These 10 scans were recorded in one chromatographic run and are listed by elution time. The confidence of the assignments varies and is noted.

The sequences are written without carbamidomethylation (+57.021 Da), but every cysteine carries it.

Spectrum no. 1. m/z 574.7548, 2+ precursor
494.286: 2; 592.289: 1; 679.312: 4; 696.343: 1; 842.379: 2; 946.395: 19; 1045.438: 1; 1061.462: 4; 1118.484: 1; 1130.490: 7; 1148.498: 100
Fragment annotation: 494.286 [y3] | 696.343 [y5] | 1061.462 [y8] | 592.289 [y4-NH3] | 679.312 [y5-NH3] | 842.379 [y6-NH3] | 1148.498 [parent]
Suggested sequence: SN[+0.9840]SYSDYRR
Certainty: 60%
Alternative assignments: SNSYSDYRR as its M+1 isotope (10%)
Either deamidation, or the instrument picked a heavier isotope.

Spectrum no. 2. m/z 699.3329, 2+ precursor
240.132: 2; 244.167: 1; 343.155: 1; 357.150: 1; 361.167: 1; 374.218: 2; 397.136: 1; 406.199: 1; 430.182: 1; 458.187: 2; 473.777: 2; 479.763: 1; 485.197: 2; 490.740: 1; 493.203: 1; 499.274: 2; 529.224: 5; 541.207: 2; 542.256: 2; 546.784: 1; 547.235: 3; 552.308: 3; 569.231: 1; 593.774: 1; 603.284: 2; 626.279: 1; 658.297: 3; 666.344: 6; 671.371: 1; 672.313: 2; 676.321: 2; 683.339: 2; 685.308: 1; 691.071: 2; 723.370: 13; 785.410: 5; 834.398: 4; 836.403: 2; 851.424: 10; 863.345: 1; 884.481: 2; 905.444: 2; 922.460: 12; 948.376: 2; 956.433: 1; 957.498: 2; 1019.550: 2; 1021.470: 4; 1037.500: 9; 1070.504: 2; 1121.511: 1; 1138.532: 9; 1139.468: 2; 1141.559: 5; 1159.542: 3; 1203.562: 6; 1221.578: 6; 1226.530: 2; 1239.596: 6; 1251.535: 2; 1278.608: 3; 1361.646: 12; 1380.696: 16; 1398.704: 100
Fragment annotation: 552.308 [y4] | 666.344 [y5] | 723.370 [y6] | 851.424 [y7] | 922.460 [y8] | 1037.500 [y9] | 1138.532 [y10] | 1239.596 [y11] | 361.167 [b4] | 547.235 [b6] | 1251.535 [b12] | 834.398 [y7-NH3] | 905.444 [y8-NH3] | 1121.511 [y10-NH3] | 1221.578 [y11-H2O] | 343.155 [b4-H2O] | 458.187 [b5-H2O] | 529.224 [b6-H2O] | 406.199 [int(YEI)]
Suggested sequence: GTTTDAQGNYEIK
Certainty: 99%
Alternative assignments: -
PTMs: none; Mass error: +3.0 ppm; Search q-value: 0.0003; Order not fixed by the main ion series: G1-T2, Y10-I12

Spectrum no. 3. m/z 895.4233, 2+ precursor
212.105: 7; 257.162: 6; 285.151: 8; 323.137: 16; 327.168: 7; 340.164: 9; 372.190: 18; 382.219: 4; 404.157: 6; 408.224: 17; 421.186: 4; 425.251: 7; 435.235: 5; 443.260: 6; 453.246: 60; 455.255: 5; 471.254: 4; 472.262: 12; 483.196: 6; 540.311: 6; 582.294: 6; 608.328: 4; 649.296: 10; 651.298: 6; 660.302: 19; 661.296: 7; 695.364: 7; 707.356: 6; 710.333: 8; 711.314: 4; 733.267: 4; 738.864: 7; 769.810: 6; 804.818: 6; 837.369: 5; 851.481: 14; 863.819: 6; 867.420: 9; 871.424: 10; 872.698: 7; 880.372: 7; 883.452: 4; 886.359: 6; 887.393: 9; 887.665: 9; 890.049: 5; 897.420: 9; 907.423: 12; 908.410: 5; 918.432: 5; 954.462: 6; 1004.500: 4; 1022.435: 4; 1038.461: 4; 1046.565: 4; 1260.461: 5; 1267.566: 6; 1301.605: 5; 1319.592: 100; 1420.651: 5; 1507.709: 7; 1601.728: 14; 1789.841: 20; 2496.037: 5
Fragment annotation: 421.186 [y3] | 649.296 [y5] | 837.369 [y7] | 908.410 [y8] | 1319.592 [y12] | 660.302 [y12++] | 285.151 [b3] | 372.190 [b4] | 471.254 [b5] | 404.157 [y3-NH3] | 1301.605 [y12-H2O] | 651.298 [y12-H2O++] | 1601.728 [y15-NH3] | 453.246 [b5-H2O] | 257.162 [a3] | 443.260 [a5] | 1789.841 [parent]
Suggested sequence: GNISVPNAEASTDINCK
Certainty: 90%
Alternative assignments: -
PTMs: only the fixed ones; Mass error: +0.5 ppm; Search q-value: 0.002; Order not fixed by the main ion series: G1-I3, P6-E9, S11-T12, D13-I14, N15-K17

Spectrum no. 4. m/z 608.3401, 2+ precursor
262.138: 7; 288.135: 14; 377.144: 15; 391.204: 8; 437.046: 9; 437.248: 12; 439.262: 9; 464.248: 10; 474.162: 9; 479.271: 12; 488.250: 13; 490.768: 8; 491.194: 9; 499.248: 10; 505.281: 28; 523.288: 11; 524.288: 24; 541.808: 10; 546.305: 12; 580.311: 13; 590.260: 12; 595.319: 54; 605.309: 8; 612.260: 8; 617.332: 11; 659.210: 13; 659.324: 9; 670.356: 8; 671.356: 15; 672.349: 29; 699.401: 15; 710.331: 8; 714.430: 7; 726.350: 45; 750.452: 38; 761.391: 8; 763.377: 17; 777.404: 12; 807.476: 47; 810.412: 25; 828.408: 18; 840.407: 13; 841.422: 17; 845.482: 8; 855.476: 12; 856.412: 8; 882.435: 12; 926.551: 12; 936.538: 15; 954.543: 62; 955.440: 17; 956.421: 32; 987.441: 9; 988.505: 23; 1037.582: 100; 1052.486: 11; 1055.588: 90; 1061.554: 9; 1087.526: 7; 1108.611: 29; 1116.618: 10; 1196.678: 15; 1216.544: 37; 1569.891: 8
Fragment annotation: 262.138 [y3] | 777.404 [y8] | 988.505 [y10] | 1116.618 [y11] | 439.262 [b4] | 750.452 [b7] | 807.476 [b8] | 954.543 [b9] | 1055.588 [b10] | 391.204 [y4-H2O] | 936.538 [b9-H2O] | 1037.582 [b10-H2O] | 1108.611 [b11-H2O] | 926.551 [a9] | 437.248 [int(KPNP)] | 523.288 [int(PNPTL)] | 580.311 [int(PNPTLG)] | 617.332 [int(PTLGFT)]
Suggested sequence: VKPNPTLGFTAA
Certainty: 50%
Alternative assignments: VKPNPTIGFTAA (50%)
These differ only by I and L, which have the same mass.

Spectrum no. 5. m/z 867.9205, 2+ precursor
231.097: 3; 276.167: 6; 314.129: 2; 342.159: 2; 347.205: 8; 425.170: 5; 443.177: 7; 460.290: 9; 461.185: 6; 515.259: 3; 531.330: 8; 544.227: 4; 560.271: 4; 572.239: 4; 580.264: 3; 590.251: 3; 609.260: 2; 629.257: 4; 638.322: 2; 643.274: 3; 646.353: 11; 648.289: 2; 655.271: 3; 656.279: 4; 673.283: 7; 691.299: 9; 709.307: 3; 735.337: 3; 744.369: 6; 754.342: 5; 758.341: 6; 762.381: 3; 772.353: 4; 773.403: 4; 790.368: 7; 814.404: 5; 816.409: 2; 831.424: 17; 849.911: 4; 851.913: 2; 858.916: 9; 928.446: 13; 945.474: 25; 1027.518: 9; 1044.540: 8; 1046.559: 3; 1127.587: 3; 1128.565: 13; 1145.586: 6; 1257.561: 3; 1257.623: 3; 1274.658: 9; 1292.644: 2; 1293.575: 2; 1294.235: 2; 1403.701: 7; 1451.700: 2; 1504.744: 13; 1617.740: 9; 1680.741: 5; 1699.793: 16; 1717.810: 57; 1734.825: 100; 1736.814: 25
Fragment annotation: 276.167 [y2] | 347.205 [y3] | 460.290 [y4] | 531.330 [y5] | 646.353 [y6] | 831.424 [y8] | 945.474 [y9] | 1044.540 [y10] | 1145.586 [y11] | 1292.644 [y12] | 1403.701 [y13] | 1504.744 [y14] | 231.097 [b2] | 443.177 [b4] | 590.251 [b5] | 691.299 [b6] | 790.368 [b7] | 814.404 [y8-NH3] | 928.446 [y9-NH3] | 1027.518 [y10-NH3] | 1127.587 [y11-H2O] | 1128.565 [y11-NH3] | 1274.658 [y12-H2O] | 638.322 [y12-NH3++] | 744.369 [y14-NH3++] | 314.129 [b3-H2O] | 425.170 [b4-H2O] | 572.239 [b5-H2O] | 673.283 [b6-H2O] | 772.353 [b7-H2O] | 1257.561 [b12-H2O] | 858.916 [parent-H2O++] | 1734.825 [parent]
Suggested sequence: ETTE[-18.0106]FTVNGQDALATR
Certainty: 60%
Alternative assignments: ETT[-18.0106]EFTVNGQDALATR (10%); ETTEFT[-18.0106]VNGQDALATR (5%)
The site of the modification is ambiguous.

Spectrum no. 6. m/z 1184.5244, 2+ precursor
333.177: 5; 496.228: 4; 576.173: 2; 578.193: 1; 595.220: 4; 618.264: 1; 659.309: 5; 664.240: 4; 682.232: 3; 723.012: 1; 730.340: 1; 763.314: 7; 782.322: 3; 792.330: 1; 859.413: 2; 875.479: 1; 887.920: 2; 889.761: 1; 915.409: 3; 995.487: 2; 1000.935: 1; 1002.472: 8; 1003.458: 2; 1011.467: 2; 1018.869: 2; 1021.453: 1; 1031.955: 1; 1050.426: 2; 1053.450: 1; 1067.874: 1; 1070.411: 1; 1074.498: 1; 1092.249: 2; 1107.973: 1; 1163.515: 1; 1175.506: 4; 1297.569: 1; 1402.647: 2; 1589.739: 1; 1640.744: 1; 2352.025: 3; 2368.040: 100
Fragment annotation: 333.177 [y3] | 659.309 [y5] | 730.340 [y6] | 915.409 [y8] | 1002.472 [y9] | 1402.647 [y13] | 595.220 [b5] | 1053.450 [b10] | 1000.935 [y19-H2O++] | 578.193 [b5-NH3] | 664.240 [b6-H2O] | 763.314 [b7-H2O] | 1175.506 [parent-H2O++] | 2368.040 [parent]
Suggested sequence: ADYNMSVGQSELASGQAYYN[+0.9840]AK
Certainty: 85%
Alternative assignments: -
PTMs: deamidation on N20; Mass error: +0.7 ppm; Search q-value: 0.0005; Order not fixed by the main ion series: A1-M5, S6-Q9, E11-A13, G15-Q16, N20-K22

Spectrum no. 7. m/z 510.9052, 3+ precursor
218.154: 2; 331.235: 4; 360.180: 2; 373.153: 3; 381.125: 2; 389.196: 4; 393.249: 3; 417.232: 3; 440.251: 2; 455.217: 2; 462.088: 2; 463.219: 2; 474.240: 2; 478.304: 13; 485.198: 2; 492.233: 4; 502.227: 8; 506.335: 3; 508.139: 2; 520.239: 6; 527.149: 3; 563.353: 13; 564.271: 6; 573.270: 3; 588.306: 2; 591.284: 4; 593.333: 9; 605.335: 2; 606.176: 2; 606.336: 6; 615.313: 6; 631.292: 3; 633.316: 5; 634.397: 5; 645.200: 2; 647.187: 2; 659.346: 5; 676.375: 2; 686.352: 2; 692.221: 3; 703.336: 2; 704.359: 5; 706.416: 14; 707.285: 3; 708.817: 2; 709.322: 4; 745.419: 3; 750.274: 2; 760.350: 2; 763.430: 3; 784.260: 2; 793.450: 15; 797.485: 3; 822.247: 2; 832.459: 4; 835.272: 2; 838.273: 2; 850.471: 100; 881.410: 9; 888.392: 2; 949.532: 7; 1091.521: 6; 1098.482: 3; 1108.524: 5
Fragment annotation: 393.249 [y3] | 506.335 [y4] | 563.353 [y5] | 634.397 [y6] | 763.430 [y7] | 745.419 [y7-H2O] | 508.139 [b5-H2O] | 750.274 [b7-H2O]
Suggested sequence: NSEGNLEEAGLFVK + an aluminium ion in place of three protons (+23.958 Da) (site open)
Certainty: 40%
Alternative assignments: -

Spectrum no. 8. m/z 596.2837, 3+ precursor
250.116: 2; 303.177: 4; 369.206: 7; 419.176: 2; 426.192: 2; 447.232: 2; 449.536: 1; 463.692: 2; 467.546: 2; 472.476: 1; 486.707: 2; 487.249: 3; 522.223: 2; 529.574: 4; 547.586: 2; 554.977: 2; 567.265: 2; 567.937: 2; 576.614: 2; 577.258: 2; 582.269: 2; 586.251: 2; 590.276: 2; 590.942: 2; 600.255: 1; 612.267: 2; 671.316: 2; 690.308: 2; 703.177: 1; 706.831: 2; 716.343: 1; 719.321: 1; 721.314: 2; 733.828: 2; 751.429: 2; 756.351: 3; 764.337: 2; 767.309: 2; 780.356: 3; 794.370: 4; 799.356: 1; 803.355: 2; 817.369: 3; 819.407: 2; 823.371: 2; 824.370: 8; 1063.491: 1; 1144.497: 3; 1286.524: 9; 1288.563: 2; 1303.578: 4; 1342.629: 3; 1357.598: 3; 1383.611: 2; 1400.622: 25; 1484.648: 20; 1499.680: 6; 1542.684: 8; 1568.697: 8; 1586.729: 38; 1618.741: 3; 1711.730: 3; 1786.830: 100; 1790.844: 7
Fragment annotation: nothing assigned
Suggested sequence: no reliable match

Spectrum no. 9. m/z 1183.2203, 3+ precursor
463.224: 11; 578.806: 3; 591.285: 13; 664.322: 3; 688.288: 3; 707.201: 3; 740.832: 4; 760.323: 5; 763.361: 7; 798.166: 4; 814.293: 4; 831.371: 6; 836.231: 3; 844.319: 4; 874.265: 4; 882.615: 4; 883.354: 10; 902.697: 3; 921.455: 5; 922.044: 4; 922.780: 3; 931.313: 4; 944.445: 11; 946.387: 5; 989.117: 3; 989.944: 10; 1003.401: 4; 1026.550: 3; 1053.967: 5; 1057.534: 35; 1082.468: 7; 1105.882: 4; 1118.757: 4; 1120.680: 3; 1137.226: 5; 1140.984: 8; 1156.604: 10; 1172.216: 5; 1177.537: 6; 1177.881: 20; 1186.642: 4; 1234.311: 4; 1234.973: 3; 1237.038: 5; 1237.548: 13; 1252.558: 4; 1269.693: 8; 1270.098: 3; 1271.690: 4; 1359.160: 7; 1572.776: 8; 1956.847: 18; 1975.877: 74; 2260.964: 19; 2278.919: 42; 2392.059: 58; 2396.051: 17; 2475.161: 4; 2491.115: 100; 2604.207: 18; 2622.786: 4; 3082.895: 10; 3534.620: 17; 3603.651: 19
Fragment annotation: 463.224 [y5] | 591.285 [y6] | 763.361 [y8] | 921.455 [y10] | 1252.558 [y13] | 883.354 [y18++] | 1975.877 [y20] | 1053.967 [y21++] | 1082.468 [y22++] | 2278.919 [y23] | 2392.059 [y24] | 2491.115 [y25] | 2604.207 [y26] | 1359.160 [y27++] | 831.371 [b8] | 944.445 [b9] | 1057.534 [b10] | 1156.604 [b11] | 1269.693 [b12] | 1572.776 [b15] | 760.323 [y16-H2O++] | 2260.964 [y23-H2O] | 1237.038 [y25-H2O++] | 1237.548 [y25-NH3++] | 1177.537 [parent-NH3+++] | 1177.881 [parent-NH3+++ isotope]
Suggested sequence: AIGQSNEMLIVIDGMPINNGNNTN[+0.9840]DGTTAQSSGGR
Certainty: 35%
Alternative assignments: AIGQSNEMLIVIDGMPINN[+0.9840]GNNTNDGTTAQSSGGR (35%); AIGQSNEMLIVIDGMPINNGNN[+0.9840]TNDGTTAQSSGGR (5%); AIGQSNEMLIVIDGMPIN[+0.9840]NGNNTNDGTTAQSSGGR (5%)
The site of the modification is ambiguous.

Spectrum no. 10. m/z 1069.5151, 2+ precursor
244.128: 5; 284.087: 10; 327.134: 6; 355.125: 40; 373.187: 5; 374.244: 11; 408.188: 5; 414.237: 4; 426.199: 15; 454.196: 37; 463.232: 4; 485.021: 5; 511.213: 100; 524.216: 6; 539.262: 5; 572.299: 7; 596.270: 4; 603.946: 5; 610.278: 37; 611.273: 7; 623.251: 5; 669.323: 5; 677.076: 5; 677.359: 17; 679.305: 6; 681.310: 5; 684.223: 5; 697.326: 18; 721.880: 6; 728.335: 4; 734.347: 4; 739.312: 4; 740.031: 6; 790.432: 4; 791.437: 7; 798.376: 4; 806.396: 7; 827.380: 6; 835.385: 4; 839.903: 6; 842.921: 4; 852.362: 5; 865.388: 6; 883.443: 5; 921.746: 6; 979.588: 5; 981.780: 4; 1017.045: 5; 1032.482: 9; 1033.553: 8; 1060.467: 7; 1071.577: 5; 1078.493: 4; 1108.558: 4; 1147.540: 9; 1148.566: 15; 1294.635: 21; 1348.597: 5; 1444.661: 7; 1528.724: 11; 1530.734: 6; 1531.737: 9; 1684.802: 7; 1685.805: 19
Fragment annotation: 374.244 [y3] | 677.359 [y6] | 790.432 [y7] | 1147.540 [y11] | 1294.635 [y12] | 1528.724 [y14] | 1684.802 [y16] | 842.921 [y16++] | 284.087 [b3] | 355.125 [b4] | 454.196 [b5] | 511.213 [b6] | 610.278 [b7] | 697.326 [b8] | 1348.597 [b14] | 572.299 [y5-H2O] | 883.443 [y17-H2O++] | 679.305 [b8-H2O] | 1444.661 [b15-NH3] | 426.199 [a5] | 669.323 [a8] | 244.128 [int(GVS)]
Suggested sequence: EN[-17.0265]GAVGVSFFDGNALSESNLK
Certainty: 70%
Alternative assignments: -

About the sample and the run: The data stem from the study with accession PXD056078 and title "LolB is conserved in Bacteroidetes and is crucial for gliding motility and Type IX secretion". The sample analysed here came from Flavobacterium johnsoniae. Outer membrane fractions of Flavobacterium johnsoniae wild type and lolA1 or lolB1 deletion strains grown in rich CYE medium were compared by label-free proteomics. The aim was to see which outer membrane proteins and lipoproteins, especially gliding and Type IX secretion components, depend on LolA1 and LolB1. enzyme=trypsin. Instrument: timsTOF Pro.